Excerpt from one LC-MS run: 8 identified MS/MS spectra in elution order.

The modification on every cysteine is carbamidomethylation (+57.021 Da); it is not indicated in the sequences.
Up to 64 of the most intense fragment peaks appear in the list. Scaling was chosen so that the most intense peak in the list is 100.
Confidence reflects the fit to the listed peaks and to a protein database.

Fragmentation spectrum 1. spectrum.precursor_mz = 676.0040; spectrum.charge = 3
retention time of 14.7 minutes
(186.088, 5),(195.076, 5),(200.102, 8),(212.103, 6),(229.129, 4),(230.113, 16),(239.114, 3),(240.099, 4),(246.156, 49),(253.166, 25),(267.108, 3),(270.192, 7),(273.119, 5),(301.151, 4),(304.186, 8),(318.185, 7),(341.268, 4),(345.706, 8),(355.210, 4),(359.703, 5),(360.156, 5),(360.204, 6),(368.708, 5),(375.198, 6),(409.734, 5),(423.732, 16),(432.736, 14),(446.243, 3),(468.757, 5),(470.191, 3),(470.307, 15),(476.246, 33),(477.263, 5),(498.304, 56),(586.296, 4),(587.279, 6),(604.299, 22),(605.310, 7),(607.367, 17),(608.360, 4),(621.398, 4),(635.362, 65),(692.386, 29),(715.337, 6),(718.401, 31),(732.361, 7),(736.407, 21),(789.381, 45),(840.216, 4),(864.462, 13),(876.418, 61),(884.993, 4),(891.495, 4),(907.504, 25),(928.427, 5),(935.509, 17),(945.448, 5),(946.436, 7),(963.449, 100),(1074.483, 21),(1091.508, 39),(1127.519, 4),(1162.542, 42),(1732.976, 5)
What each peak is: 246.156 [y2], 375.198 [y3], 476.246 [y4], 604.299 [y5], 732.361 [y6], 789.381 [y7], 876.418 [y8], 963.449 [y9], 1091.508 [y10], 1162.542 [y11], 270.192 [b2], 498.304 [b4], 635.362 [b5], 318.185 [b5²⁺], 736.407 [b6], 368.708 [b6²⁺], 864.462 [b7], 432.736 [b7²⁺], 935.509 [b8], 229.129 [y2-NH3], 230.113 [y4-NH3²⁺], 586.296 [y5-H2O], 587.279 [y5-NH3], 715.337 [y6-NH3], 945.448 [y9-H2O], 1074.483 [y10-NH3], 253.166 [b2-NH3], 718.401 [b6-H2O], 359.703 [b6-H2O²⁺], 423.732 [b7-H2O²⁺], 341.268 [a3], 470.307 [a4], 607.367 [a5], 907.504 [a8], 186.088 [internal-GQ], 200.102 [internal-QA], 239.114 [internal-HT], 267.108 [internal-EH], 273.119 [internal-SGQ], 301.151 [internal-TQA]
Interpretation: LRVEHTQAQSSGQQTEAR
Certainty: good, 90%
Cleavages seen: 14 of 17
Protein: T-complex protein 1 subunit alpha (LMXM_31_3270, E9B3B0)
Measured neutral mass: 2024.990 Da

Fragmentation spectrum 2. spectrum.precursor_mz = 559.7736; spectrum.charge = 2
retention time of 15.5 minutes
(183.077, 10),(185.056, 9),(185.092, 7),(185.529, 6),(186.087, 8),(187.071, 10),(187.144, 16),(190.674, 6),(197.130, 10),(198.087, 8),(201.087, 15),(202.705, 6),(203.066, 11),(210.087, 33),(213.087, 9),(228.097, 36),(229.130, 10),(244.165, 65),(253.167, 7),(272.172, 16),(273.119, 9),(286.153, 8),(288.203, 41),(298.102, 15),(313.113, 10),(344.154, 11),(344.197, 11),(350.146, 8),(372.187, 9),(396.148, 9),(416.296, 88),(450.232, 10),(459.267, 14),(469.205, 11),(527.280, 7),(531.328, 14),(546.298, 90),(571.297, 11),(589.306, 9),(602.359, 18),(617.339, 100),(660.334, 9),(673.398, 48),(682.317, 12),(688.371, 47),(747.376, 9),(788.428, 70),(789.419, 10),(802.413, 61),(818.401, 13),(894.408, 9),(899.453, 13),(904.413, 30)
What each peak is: 416.296 [y3], 531.328 [y4], 602.359 [y5], 673.398 [y6], 788.428 [y7], 203.066 [b2], 899.453 [y8-NH3], 450.232 [y8-NH3²⁺], 185.056 [b2-H2O], 313.113 [b3-H2O]
Interpretation: DSQDAADLRK
Certainty: firm, 99%
Cleavages seen: 6 of 9
Protein: Uncharacterized protein (LMXM_14_0080, E9APK2)
Measured neutral mass: 1117.533 Da

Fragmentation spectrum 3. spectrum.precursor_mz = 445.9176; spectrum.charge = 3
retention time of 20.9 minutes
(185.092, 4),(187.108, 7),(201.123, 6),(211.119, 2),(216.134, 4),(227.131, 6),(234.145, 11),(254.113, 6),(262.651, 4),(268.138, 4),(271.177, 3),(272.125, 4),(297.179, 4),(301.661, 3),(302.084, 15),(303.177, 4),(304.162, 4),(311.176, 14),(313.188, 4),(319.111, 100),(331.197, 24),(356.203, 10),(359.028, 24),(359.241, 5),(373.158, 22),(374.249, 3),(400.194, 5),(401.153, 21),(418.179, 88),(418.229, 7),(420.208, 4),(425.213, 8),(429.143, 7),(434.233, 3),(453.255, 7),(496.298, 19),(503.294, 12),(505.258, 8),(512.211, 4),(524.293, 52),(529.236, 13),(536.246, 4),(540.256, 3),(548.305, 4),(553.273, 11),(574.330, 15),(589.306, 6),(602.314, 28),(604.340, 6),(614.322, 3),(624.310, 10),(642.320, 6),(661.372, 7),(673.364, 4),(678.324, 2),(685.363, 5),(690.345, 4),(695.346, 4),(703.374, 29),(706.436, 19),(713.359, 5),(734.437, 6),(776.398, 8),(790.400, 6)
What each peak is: 234.145 [y2], 331.197 [y3], 418.229 [y4], 505.258 [y5], 602.314 [y6], 301.661 [y6²⁺], 604.340 [y12²⁺], 356.203 [b4], 453.255 [b5], 227.131 [b5²⁺], 524.293 [b6], 262.651 [b6²⁺], 311.176 [b7²⁺], 734.437 [b8], 216.134 [y2-H2O], 313.188 [y3-H2O], 496.298 [a6], 706.436 [a8], 254.113 [internal-PSS-H2O], 272.125 [internal-PSS]
Interpretation: GAARPAPLPSSPSK
Certainty: firm, 99%
Cleavages seen: 10 of 13
Protein: Uncharacterized protein (LMXM_22_1070, E9AVT9)
Measured neutral mass: 1334.731 Da

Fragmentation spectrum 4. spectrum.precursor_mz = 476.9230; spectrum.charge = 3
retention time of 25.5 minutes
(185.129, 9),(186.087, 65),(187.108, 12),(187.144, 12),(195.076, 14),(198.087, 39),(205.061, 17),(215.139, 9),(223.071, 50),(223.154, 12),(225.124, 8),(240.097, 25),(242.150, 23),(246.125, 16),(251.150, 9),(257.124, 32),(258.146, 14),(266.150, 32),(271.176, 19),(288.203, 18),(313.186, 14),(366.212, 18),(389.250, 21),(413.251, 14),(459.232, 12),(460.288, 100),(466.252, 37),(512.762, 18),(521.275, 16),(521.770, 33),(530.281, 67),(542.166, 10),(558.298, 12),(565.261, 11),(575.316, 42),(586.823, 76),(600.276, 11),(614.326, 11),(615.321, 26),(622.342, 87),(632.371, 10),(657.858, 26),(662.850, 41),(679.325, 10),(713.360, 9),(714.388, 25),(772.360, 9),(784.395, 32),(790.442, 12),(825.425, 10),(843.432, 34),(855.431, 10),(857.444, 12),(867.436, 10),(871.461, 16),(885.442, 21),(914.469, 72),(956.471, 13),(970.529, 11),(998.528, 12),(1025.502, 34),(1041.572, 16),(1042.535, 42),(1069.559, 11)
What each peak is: 288.203 [y2], 389.250 [y3], 460.288 [y4], 575.316 [y5], 366.212 [y6²⁺], 466.252 [y8²⁺], 530.281 [y9²⁺], 586.823 [y10²⁺], 622.342 [y11²⁺], 657.858 [y12²⁺], 186.087 [b2], 257.124 [b3], 271.176 [y2-NH3], 714.388 [y6-NH3], 843.432 [y7-NH3], 914.469 [y8-NH3], 1042.535 [y9-NH3], 521.275 [y9-H2O²⁺], 521.770 [y9-NH3²⁺], 240.097 [b3-NH3], 185.129 [internal-AI], 187.144 [internal-TL-CO], 215.139 [internal-TL], 242.150 [internal-IQ], 313.186 [internal-AIQ]
Interpretation: NAAIQAERDATLR
Certainty: firm, 99%
Cleavages seen: 10 of 12
Protein: Dynein regulatory complex subunit 2 (LMXM_28_0050, E9AZG6)
Measured neutral mass: 1427.747 Da

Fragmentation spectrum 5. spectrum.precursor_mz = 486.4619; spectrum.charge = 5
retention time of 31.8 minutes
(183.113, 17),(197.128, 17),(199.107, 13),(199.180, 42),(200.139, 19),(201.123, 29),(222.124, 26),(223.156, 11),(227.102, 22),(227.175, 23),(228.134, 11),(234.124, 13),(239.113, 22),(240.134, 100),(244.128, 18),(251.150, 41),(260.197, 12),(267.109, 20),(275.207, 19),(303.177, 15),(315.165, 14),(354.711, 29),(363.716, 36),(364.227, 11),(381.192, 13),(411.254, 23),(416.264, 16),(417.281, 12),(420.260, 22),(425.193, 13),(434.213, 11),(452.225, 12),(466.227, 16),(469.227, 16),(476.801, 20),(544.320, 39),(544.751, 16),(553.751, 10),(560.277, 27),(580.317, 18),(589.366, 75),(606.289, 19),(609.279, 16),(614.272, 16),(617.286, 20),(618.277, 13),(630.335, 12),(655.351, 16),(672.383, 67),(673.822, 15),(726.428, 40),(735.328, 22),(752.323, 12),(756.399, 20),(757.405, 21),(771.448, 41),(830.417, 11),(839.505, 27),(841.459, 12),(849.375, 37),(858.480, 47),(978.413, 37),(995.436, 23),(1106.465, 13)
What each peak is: 275.207 [y2], 417.281 [y4], 589.366 [y6], 197.128 [y6³⁺], 726.428 [y7], 363.716 [y7²⁺], 839.505 [y8], 420.260 [y8²⁺], 476.801 [y9²⁺], 553.751 [b9²⁺], 618.277 [b10²⁺], 354.711 [y7-H2O²⁺], 411.254 [y8-H2O²⁺], 240.134 [b2-H2O], 466.227 [b4-H2O], 544.751 [b9-H2O²⁺], 609.279 [b10-H2O²⁺], 244.128 [internal-TAA], 315.165 [internal-TAAA], 469.227 [internal-PELE], 606.289 [internal-PELEH], 735.328 [internal-PELEHE]
Interpretation: EKPELEHENEQLILHTAAAKK
Certainty: good, 90%
Cleavages seen: 8 of 20
Protein: Dynein heavy chain (LMXM_23_1310, E9AWF1)
Measured neutral mass: 2427.273 Da

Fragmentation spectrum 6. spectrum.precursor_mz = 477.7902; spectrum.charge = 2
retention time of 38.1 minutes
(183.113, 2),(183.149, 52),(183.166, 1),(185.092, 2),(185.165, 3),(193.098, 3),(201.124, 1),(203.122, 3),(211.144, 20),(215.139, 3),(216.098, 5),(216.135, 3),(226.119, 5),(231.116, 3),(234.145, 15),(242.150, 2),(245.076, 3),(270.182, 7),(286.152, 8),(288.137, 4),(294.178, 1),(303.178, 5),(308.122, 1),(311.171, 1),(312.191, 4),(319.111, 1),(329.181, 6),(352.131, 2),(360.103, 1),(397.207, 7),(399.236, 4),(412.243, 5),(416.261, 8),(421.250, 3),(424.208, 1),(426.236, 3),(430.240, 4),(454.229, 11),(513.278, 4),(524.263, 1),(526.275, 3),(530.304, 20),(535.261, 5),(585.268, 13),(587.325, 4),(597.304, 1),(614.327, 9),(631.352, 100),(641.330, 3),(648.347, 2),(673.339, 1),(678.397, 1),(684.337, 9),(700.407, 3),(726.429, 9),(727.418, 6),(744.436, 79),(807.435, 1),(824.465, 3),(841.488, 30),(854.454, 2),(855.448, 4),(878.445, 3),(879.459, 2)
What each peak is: 303.178 [y2], 416.261 [y3], 530.304 [y4], 631.352 [y5], 744.436 [y6], 841.488 [y7], 421.250 [y7²⁺], 211.144 [b2], 286.152 [y2-NH3], 399.236 [y3-NH3], 513.278 [y4-NH3], 614.327 [y5-NH3], 726.429 [y6-H2O], 824.465 [y7-NH3], 412.243 [y7-H2O²⁺], 183.149 [a2], 215.139 [internal-LT], 216.098 [internal-TN], 242.150 [internal-LQ], 311.171 [internal-LTN-H2O], 312.191 [internal-PLT], 329.181 [internal-LTN], 426.236 [internal-PLTN]
Interpretation: LPLTNLQR
Certainty: firm, 99%
Cleavages seen: 6 of 7
Protein: Dynein heavy chain (LMXM_36_0950, E9ASL5)
Measured neutral mass: 953.566 Da

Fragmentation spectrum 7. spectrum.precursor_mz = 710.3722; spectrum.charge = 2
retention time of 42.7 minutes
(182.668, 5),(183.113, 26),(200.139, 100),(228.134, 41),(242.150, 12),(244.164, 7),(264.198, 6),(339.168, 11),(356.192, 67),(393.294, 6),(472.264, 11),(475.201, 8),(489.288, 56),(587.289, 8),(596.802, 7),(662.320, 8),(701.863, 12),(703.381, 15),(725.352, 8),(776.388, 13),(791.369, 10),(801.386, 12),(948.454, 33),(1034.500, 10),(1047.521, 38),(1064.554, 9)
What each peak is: 489.288 [y4], 703.381 [y6], 1064.554 [y9], 596.802 [y10²⁺], 228.134 [b2], 356.192 [b3], 472.264 [y4-NH3], 587.289 [y5-NH3], 801.386 [y7-NH3], 948.454 [y8-NH3], 1047.521 [y9-NH3], 339.168 [b3-NH3], 200.139 [a2], 701.863 [precursor-NH3²⁺], 242.150 [internal-LQ]
Interpretation: NLQVFDVDASRR
Certainty: good, 90%
Cleavages seen: 4 of 11
Protein: Clathrin heavy chain (LMXM_36_1630, E9AST4)
Measured neutral mass: 1418.730 Da

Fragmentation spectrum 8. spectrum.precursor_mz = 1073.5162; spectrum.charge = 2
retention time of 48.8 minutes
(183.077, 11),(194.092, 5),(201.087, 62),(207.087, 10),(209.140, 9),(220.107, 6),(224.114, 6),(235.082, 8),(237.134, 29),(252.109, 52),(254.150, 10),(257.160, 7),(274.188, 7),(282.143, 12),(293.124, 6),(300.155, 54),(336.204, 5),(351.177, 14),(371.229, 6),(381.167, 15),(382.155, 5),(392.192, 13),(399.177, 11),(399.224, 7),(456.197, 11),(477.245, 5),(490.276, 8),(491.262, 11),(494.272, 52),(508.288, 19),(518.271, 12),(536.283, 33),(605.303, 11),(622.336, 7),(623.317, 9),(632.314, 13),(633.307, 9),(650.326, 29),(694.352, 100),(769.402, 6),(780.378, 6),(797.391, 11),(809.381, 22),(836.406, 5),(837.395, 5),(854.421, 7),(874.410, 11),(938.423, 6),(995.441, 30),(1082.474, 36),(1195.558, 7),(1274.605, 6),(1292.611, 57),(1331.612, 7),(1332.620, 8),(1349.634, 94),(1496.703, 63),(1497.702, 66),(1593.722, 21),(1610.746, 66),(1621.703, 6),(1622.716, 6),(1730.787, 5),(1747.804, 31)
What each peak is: 274.188 [y2], 494.272 [y4], 623.317 [y5], 694.352 [y6], 809.381 [y7], 938.423 [y8], 995.441 [y9], 1082.474 [y10], 1195.558 [y11], 1292.611 [y12], 1349.634 [y13], 1496.703 [y14], 1610.746 [y15], 1747.804 [y16], 874.410 [y16²⁺], 201.087 [b2], 300.155 [b3], 399.224 [b4], 536.283 [b5], 650.326 [b6], 797.391 [b7], 854.421 [b8], 257.160 [y2-NH3], 477.245 [y4-NH3], 605.303 [y5-H2O], 1274.605 [y12-H2O], 1331.612 [y13-H2O], 1593.722 [y15-NH3], 1730.787 [y16-NH3], 183.077 [b2-H2O], 282.143 [b3-H2O], 518.271 [b5-H2O], 632.314 [b6-H2O], 836.406 [b8-H2O], 837.395 [b8-NH3], 371.229 [a4], 508.288 [a5], 769.402 [a7], 209.140 [internal-VH-CO], 224.114 [internal-HN-CO], 237.134 [internal-VH], 252.109 [internal-HN], 336.204 [internal-VVH], 351.177 [internal-VHN], 399.177 [internal-HNF], 456.197 [internal-HNFG], 1332.620 [y13-H2O+i], 1497.702 [y14+i]
Interpretation: EAVVHNFGPLSGEDAEGYVR
Certainty: firm, 99%
Cleavages seen: 16 of 19
Protein: Flagellar attachment zone protein 1 conserved domain-containing protein (LMXM_26_1960, E9AYH6)
Measured neutral mass: 2145.018 Da

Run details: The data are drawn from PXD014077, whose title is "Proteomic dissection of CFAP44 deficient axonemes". Origin (species): Leishmania mexicana MHOM/GT/2001/U1103. The proteins were cleaved with trypsin. Instrument used: Q Exactive. Fragmentation used: HCD.